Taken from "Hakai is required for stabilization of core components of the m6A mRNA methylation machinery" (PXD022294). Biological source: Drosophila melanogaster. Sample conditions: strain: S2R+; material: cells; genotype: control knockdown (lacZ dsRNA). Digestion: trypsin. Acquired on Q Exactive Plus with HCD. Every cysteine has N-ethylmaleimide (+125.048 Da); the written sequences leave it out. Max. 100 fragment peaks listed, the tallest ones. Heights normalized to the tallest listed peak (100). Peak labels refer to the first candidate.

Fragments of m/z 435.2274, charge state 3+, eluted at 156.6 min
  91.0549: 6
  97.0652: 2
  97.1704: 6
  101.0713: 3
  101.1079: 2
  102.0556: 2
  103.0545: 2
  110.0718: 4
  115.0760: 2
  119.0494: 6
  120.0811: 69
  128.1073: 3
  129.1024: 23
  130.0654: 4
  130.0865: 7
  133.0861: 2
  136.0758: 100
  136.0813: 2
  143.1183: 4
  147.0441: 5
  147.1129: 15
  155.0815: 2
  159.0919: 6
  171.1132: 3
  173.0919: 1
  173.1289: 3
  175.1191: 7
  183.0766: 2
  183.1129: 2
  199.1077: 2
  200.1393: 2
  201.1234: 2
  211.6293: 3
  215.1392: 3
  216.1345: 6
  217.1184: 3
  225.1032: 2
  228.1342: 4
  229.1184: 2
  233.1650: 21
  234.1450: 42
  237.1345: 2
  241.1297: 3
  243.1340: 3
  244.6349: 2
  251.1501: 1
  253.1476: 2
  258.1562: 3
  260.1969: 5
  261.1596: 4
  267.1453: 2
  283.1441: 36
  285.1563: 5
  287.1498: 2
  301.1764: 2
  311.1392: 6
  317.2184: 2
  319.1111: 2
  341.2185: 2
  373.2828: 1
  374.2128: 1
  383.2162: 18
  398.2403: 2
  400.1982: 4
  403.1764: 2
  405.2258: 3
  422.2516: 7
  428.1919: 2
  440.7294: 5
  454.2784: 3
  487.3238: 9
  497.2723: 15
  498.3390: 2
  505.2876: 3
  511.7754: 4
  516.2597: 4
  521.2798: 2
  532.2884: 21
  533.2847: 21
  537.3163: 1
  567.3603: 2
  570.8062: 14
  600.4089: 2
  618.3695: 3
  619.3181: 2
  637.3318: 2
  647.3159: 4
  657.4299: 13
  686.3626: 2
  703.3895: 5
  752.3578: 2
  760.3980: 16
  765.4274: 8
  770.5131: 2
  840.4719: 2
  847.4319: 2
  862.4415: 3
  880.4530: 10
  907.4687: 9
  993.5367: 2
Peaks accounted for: 147.1129: y1 +K, 234.1450: y2 +S, 765.4274: y6, 383.2162: y6^2, 880.4530: y7 +D, 440.7294: y7^2, 993.5367: y8 +L, 497.2723: y8^2, 570.8062: y9^2 +F, 311.1392: b2 +YF, 129.1024: y1-H2O, 130.0865: y1-NH3, 216.1345: y2-H2O, 217.1184: y2-NH3, 374.2128: y6-H2O^2, 862.4415: y7-H2O, 283.1441: a2, 201.1234: LD-CO internal, 229.1184: LD internal, 233.1650: FL-CO internal, 261.1596: FL internal, 532.2884: LDFR internal, 101.1079: imm K, 120.0811: imm F, 136.0758: imm Y
Proposed sequence: YFLDFRIDSK
Estimated confidence: 0.99
Runners-up: none found
Monoisotopic mass: 1302.6608 Da
Mass error: -0.4 ppm
Explained intensity: 62%
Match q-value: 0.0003
Neutral mass: 1302.660 Da